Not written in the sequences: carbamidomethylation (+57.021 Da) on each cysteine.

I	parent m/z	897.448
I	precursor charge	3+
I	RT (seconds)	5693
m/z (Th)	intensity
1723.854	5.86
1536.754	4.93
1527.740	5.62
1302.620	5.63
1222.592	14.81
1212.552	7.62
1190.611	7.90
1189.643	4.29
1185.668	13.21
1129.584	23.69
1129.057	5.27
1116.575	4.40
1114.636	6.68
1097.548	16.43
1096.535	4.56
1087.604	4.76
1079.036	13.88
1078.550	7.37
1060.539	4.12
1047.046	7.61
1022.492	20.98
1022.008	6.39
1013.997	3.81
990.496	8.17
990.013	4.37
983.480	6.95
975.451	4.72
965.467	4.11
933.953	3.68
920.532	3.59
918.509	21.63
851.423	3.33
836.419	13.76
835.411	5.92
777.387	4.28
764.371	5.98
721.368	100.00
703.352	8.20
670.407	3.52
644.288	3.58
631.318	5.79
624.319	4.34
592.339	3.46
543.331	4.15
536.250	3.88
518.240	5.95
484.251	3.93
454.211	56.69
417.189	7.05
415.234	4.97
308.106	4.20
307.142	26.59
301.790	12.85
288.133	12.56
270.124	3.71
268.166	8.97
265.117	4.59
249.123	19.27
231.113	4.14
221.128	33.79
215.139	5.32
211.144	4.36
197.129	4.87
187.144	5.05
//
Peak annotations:
| m/z | ion |
|---|---|
| 307.14 | y2+ +CK |
| 454.21 | y3+ +F |
| 624.32 | y5+ +GI |
| 721.37 | y6+ +P |
| 835.41 | y7+ +N |
| 249.12 | b2+ +FT |
| 536.25 | b4+ +WT |
| 918.51 | b7+ +ILR |
| 1114.64 | b9+ +PV |
| 1185.67 | b10+ +A |
| 231.11 | b2-H2O+ |
| 417.19 | b3-H2O+ |
| 518.24 | b4-H2O+ |
| 631.32 | b5-H2O+ |
| 221.13 | a2+ |
| 187.14 | int. TI-CO |
| 197.13 | int. PV |
| 215.14 | int. TI |
| 268.17 | int. PVA |
| 270.12 | int. TW-H2O |
| 288.13 | int. TW |
| 308.11 | int. FC |
| 415.23 | int. PVAF |
Putative peptide: FTWTILRPVAFM(+15.99)DNFNPGIFCK
Confidence: high, 99%
Molecular formula: C127H184N30O31S2 | Calculated monoisotopic mass: 2689.3185 Da | Intensity explained: 56% | Backbone bonds with an ion: 10 of 21 | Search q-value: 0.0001 | Species: Sordaria macrospora

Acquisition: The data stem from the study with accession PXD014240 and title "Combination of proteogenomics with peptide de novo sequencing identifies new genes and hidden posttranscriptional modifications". Organism(s): Sordaria macrospora. Conditions of this sample: strain: R19027 (wild type); genotype: wild type; genome: PRJNA391581; material: mycelium; time: 7 days; medium: BMM liquid medium; method: trypsin digestion, pH 8. Cleaved with trypsin.